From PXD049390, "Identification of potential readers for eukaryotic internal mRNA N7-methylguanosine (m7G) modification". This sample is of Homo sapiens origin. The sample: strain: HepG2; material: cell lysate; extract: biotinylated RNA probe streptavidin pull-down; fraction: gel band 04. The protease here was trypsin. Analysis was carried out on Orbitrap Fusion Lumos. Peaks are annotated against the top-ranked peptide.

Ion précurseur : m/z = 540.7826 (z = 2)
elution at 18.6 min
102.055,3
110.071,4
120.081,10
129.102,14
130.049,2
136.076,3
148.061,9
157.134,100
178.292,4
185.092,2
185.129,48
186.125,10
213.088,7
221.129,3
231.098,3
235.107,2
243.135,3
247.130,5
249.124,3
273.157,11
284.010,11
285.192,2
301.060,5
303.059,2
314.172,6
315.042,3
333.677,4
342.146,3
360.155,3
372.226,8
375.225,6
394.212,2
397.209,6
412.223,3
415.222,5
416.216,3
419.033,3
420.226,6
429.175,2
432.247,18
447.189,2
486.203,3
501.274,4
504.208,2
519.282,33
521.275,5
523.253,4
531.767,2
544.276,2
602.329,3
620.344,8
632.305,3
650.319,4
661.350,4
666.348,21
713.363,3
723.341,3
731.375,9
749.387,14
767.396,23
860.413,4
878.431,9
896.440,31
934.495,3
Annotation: a2 = 157.134, b2 = 185.129, y5 = 519.282, y8 = 896.440, y7 = 767.396, y6 = 666.348, y4 = 432.247, y7-18 = 749.387, internal-SGK = 273.157, internal-GK = 186.125, imm. F = 120.081, y1 = 148.061, y8-18 = 878.431, internal-SGKV = 372.226, internal-ET-18 = 213.088, y3 = 375.225, internal-FSGK = 420.226, b4-18 = 397.209, b3 = 314.172, y2 = 247.130, b4 = 415.222, y6(2+) = 333.677, internal-IE = 243.135, internal-ET = 231.098, imm. E = 102.055, internal-TF = 249.124, internal-TF-28 = 221.129, internal-FS = 235.107, internal-GKV = 285.192, y1-18 = 130.049, b5-18 = 544.276
Possible sequences:
- AIETFSGKVE | firm, 99%
Modified residues: none; Molecular formula: C48H77N11O17; Intensity explained: 75%; Cleavages seen: 8 of 9; Protein: Insulin-like growth factor 2 mRNA-binding protein 1 (IGF2BP1, Q9NZI8); Location: 53-62; Species: Homo sapiens; Observed mass: 1079.551 Da; Cleavage: one end was not made by the enzyme